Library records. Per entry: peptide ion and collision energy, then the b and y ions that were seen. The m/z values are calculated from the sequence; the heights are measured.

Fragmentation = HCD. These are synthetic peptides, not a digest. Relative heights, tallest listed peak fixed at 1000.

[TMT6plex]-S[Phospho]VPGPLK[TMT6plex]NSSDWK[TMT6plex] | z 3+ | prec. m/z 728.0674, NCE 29
```
376.276		210 [y1]
397.169		290 [b1]
496.237		50 [b2]
562.355		440 [y2]
609.357		70 [b7²⁺]
650.311		40 [b4]
661.877		90 [y7²⁺]
666.378		60 [b8²⁺]
677.382		60 [y3]
709.894		30 [b9²⁺]
718.419		60 [y8²⁺]
764.414		50 [y4]
766.945		140 [y9²⁺]
795.456		70 [y10²⁺]
810.924		200 [b11²⁺]
843.983		1000 [y11²⁺]
851.446		50 [y5]
893.517		190 [y12²⁺]
```

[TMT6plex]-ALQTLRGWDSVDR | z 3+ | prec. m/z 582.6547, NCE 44
```
175.119		1000 [y1]
290.146		70 [y2]
301.207		440 [b1]
389.214		40 [y3]
414.291		420 [b2]
456.795		40 [b6²⁺]
476.246		480 [y4]
485.306		20 [b7²⁺]
542.350		430 [b3]
578.345		20 [b8²⁺]
591.273		100 [y5]
635.859		310 [b9²⁺]
643.398		200 [b4]
679.375		30 [b10²⁺]
723.378		10 [y12²⁺]
756.482		60 [b5]
777.353		50 [y6]
786.423		20 [b12²⁺]
834.374		180 [y7]
1270.711		10 [b9]
```

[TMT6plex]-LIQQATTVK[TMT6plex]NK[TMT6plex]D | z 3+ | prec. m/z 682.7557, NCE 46
```
343.254		1000 [b1]
456.338		550 [b2]
481.805		30 [y4²⁺]
491.303		160 [y2]
531.340		40 [y5²⁺]
581.863		20 [y6²⁺]
584.397		440 [b3]
605.346		280 [y3]
632.387		40 [y7²⁺]
667.906		40 [y8²⁺]
712.456		300 [b4]
783.493		200 [b5]
795.964		30 [y10²⁺]
884.540		130 [b6]
962.604		130 [y4]
985.588		70 [b7]
1061.672		40 [y5]
1084.656		50 [b8]
1162.720		60 [y6]
1263.767		70 [y7]
1334.804		60 [y8]
```

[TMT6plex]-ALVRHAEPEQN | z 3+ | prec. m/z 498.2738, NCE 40
```
133.061		380 [y1]
261.119		30 [y2]
301.207		60 [b1]
335.234		120 [b4²⁺]
403.764		220 [b5²⁺]
414.291		70 [b2]
439.282		240 [b6²⁺]
503.803		1000 [b7²⁺]
513.360		60 [b3]
552.330		160 [b8²⁺]
616.851		380 [b9²⁺]
669.461		70 [b4]
680.880		70 [b10²⁺]
1006.600		30 [b7]
```

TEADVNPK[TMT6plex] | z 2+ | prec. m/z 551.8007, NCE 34
```
231.098		420 [b2]
302.135		90 [b3]
376.276		250 [y1]
417.162		260 [b4]
473.328		1000 [y2]
587.371		430 [y3]
686.440		130 [y4]
801.467		100 [y5]
872.504		170 [y6]
```

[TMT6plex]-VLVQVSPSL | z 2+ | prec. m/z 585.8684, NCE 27
```
219.134		70 [y2]
316.187		1000 [y3]
329.239		10 [b1]
403.219		180 [y4]
442.323		30 [b2]
541.391		100 [b3]
669.450		200 [b4]
768.518		290 [b5]
855.550		910 [b6]
```

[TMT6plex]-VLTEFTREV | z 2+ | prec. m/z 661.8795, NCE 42
```
118.086		40 [y1]
247.129		20 [y2]
326.177		120 [y5²⁺]
329.239		810 [b1]
403.230		100 [y3]
442.323		410 [b2]
504.278		80 [y4]
538.819		210 [b7²⁺]
543.370		380 [b3]
603.340		60 [b8²⁺]
651.346		320 [y5]
672.413		1000 [b4]
780.389		70 [y6]
819.481		350 [b5]
881.436		180 [y7]
920.529		90 [b6]
994.520		400 [y8]
```

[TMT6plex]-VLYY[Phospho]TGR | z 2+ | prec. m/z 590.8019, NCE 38
```
175.119		750 [y1]
232.140		280 [y2]
329.239		1000 [b1]
333.188		160 [y3]
442.323		780 [b2]
576.218		170 [y4]
605.386		980 [b3]
739.281		380 [y5]
848.416		480 [b4]
852.365		900 [y6]
949.463		140 [b5]
1006.485		360 [b6]
```

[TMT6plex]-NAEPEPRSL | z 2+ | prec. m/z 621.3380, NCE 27
```
219.134		20 [y2]
344.213		60 [b1]
415.250		40 [b2]
472.288		1000 [y4]
512.275		110 [b7²⁺]
544.293		380 [b3]
555.791		50 [b8²⁺]
641.346		10 [b4]
698.383		250 [y6]
770.388		630 [b5]
898.463		20 [y8]
```

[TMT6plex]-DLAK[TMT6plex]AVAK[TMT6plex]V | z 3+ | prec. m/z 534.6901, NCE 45
```
345.197		1000 [b1]
443.792		270 [b4²⁺]
458.281		390 [b2]
475.344		220 [y2]
479.310		400 [b5²⁺]
528.845		340 [b6²⁺]
529.318		450 [b3]
537.376		120 [y6²⁺]
546.381		440 [y3]
564.363		190 [b7²⁺]
572.895		230 [y7²⁺]
629.437		190 [y8²⁺]
645.450		250 [y4]
716.487		270 [y5]
886.576		70 [b4]
957.613		60 [b5]
1056.682		40 [b6]
1144.782		30 [y7]
```

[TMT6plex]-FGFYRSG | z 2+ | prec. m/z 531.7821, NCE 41
```
163.071		150 [y2]
319.172		80 [y3]
377.239		190 [b1]
434.260		590 [b2]
450.750		100 [b5²⁺]
482.236		70 [y4]
581.328		1000 [b3]
629.304		60 [y5]
686.326		270 [y6]
744.392		230 [b4]
```

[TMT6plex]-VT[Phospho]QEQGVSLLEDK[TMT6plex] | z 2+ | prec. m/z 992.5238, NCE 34
```
329.239		340 [b1]
376.276		1000 [y1]
491.303		260 [y2]
510.253		40 [b2]
620.345		200 [y3]
733.429		160 [y4]
767.354		60 [b4]
846.513		90 [y5]
895.412		60 [b5]
933.545		300 [y6]
1032.614		40 [y7]
1051.502		50 [b7]
1089.635		190 [y8]
1217.694		80 [y9]
1346.736		90 [y10]
1474.795		110 [y11]
```

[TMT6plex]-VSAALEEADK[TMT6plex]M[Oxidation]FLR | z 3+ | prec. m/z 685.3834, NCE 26
```
175.119		200 [y1]
288.203		20 [y2]
329.239		160 [b1]
416.271		30 [b2]
435.271		20 [y3]
470.286		1000 [y5²⁺]
527.799		40 [y6²⁺]
558.345		80 [b4]
563.318		260 [y7²⁺]
627.839		200 [y8²⁺]
736.922		90 [b10²⁺]
784.421		30 [y11²⁺]
800.472		110 [b6]
863.456		130 [y13²⁺]
940.516		140 [b13²⁺]
1115.578		220 [b9]
```

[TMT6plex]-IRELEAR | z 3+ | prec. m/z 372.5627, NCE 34
```
175.119		520 [y1]
244.645		30 [y4²⁺]
246.156		1000 [y2]
250.181		240 [b2²⁺]
314.703		170 [b3²⁺]
343.254		210 [b1]
371.245		150 [b4²⁺]
375.199		620 [y3]
387.217		90 [y6²⁺]
435.766		700 [b5²⁺]
471.285		200 [b6²⁺]
488.283		270 [y4]
617.325		190 [y5]
870.525		20 [b5]
```